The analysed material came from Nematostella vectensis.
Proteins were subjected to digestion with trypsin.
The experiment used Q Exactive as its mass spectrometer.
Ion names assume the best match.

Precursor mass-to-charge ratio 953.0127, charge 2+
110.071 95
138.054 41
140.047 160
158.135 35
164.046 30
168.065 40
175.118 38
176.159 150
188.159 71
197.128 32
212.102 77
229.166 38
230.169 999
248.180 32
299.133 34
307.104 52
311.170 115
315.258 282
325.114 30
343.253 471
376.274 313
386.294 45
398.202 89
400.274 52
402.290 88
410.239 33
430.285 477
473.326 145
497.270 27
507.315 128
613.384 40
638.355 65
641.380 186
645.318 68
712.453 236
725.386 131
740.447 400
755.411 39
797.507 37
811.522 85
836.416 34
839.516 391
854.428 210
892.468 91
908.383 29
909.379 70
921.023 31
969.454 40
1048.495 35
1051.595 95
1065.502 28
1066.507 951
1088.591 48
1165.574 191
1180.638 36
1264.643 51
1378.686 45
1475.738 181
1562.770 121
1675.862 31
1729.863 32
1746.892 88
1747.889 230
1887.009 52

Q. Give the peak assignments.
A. 376.27 (y1); 507.32 (y2); 638.36 (y3); 725.39 (y4); 854.43 (y5); 969.45 (y6); 1066.51 (y7); 1165.57 (y8); 1264.64 (y9); 1378.69 (y10); 1475.74 (y11); 1562.77 (y12); 343.25 (b1); 430.29 (b2); 641.38 (b4); 740.45 (b5); 839.52 (b6); 1051.60 (b8); 1180.64 (b9); 836.42 (y5-H2O); 1048.50 (y7-H2O); 315.26 (a1); 402.29 (a2); 613.38 (a4); 712.45 (a5); 811.52 (a6); 197.13 (int. VP); 212.10 (int. PN); 299.13 (int. SPN); 311.17 (int. PNV); 398.20 (int. SPNV); 410.24 (int. PNVV); 230.17 (intact tag)

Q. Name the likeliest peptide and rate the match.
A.
1) (tmt)-ISPNVVPDESMMK(tmt) (confident)

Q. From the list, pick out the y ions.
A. y1, y2, y3, y4, y5, y6, y7, y8, y9, y10, y11 and y12.

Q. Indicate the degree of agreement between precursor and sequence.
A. Calculation gives m/z 953.0149, hence an error of -2.3 ppm.

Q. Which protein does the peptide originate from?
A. DOCKER Lobe A domain-containing protein (NEMVEDRAFT_v1g224541, A7TAJ6), residues 32 to 44.